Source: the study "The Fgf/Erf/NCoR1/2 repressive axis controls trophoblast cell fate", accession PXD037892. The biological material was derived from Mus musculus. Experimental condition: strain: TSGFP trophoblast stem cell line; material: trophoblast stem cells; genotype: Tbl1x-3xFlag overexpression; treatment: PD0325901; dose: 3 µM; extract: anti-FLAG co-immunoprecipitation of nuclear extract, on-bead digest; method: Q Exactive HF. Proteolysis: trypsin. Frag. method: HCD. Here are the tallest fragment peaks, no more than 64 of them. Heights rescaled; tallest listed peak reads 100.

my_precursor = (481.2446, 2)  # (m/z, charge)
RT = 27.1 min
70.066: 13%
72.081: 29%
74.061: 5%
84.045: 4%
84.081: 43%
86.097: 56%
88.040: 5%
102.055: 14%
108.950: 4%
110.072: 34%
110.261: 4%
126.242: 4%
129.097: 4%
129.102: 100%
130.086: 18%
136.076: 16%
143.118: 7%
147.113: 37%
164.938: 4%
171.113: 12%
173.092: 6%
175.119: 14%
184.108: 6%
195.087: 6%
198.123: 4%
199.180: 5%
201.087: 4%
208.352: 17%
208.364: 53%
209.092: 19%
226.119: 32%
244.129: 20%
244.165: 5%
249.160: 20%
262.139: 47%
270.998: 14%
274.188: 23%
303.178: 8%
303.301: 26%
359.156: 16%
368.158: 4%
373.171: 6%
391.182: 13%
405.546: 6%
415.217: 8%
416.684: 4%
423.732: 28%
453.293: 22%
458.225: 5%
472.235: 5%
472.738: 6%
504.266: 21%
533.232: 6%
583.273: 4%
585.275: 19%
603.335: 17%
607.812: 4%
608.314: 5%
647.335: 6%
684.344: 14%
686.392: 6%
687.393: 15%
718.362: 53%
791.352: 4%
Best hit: DKDVLEDK (confidence 99%)
Modified residues: none
Chemical formula: C40H68N10O17
Monoisotopic mass: 960.4764 Da
Share of listed intensity explained: 56%
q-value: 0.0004
Species: Mus musculus
Observed mass: 960.475 Da
Residues the ladder does not order: none
Ions assigned:
70.066: 13% <?>
72.081: 29% <immonium V>
74.061: 5% <?>
84.045: 4% <immonium E-H2O>
84.081: 43% <immonium K-NH3>
86.097: 56% <immonium L/I>
88.040: 5% <a1>
102.055: 14% <immonium E>
108.950: 4% <?>
110.072: 34% <?>
110.261: 4% <?>
126.242: 4% <?>
129.097: 4% <?>
129.102: 100% <y1-H2O>
130.086: 18% <y1-NH3>
136.076: 16% <?>
143.118: 7% <?>
147.113: 37% <y1>
164.938: 4% <?>
171.113: 12% <?>
173.092: 6% <?>
175.119: 14% <?>
184.108: 6% <?>
195.087: 6% <?>
198.123: 4% <?>
199.180: 5% <?>
201.087: 4% <?>
208.352: 17% <?>
208.364: 53% <?>
209.092: 19% <?>
226.119: 32% <b2-H2O>
244.129: 20% <b2>
244.165: 5% <?>
249.160: 20% <?>
262.139: 47% <y2>
270.998: 14% <?>
274.188: 23% <?>
303.178: 8% <?>
303.301: 26% <?>
359.156: 16% <b3>
368.158: 4% <?>
373.171: 6% <y3-H2O>
391.182: 13% <y3>
405.546: 6% <?>
415.217: 8% <y7-NH3²⁺>
416.684: 4% <?>
423.732: 28% <y7²⁺>
453.293: 22% <?>
458.225: 5% <b4>
472.235: 5% <p-H2O²⁺>
472.738: 6% <p-H2O²⁺ 13C>
504.266: 21% <y4>
533.232: 6% <?>
583.273: 4% <?>
585.275: 19% <?>
603.335: 17% <y5>
607.812: 4% <?>
608.314: 5% <?>
647.335: 6% <?>
684.344: 14% <?>
686.392: 6% <?>
687.393: 15% <?>
718.362: 53% <y6>
791.352: 4% <?>